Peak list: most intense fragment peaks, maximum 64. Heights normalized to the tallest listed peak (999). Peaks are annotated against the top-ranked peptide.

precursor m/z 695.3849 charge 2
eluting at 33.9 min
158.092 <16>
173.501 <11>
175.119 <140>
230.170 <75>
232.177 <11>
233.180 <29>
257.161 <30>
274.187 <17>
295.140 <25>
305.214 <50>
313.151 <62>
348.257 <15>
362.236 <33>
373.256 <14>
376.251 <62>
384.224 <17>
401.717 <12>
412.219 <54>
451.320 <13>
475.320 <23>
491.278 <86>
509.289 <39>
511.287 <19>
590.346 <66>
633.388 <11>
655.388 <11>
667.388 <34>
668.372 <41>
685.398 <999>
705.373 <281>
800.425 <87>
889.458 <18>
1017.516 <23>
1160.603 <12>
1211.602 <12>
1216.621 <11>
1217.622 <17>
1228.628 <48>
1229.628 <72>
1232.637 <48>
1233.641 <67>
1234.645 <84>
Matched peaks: y1-NH3+ = 158.092, y1+ = 175.119, y2-NH3+ = 257.161, y2+ = 274.187, internal PSQ-H2O = 295.140, tag ion = 305.214, internal PSQ = 313.151, b1+ = 362.236, y3+ = 373.256, internal PSQV = 412.219, b2+ = 475.320, internal PSQVV = 511.287, b3+ = 590.346, y6-H2O+ = 667.388, y6-NH3+ = 668.372, y6+ = 685.398, b4+ = 705.373, y7+ = 800.425, b6+ = 889.458, b7+ = 1017.516
Sequence: [TMTpro]-GLDDPSQVVR, probability 99%
Theoretical neutral mass: 1388.7584 Da; Mass error: -2.3 ppm; Bond coverage: 8 of 9; Precursor neutral mass: 1388.755 Da

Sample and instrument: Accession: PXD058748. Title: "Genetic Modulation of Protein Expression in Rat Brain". This sample is of Rattus norvegicus origin. Sample conditions: material: whole brain. Proteins were cut into peptides with trypsin. The measurements used Orbitrap Fusion as the mass spectrometer and HCD for fragmentation.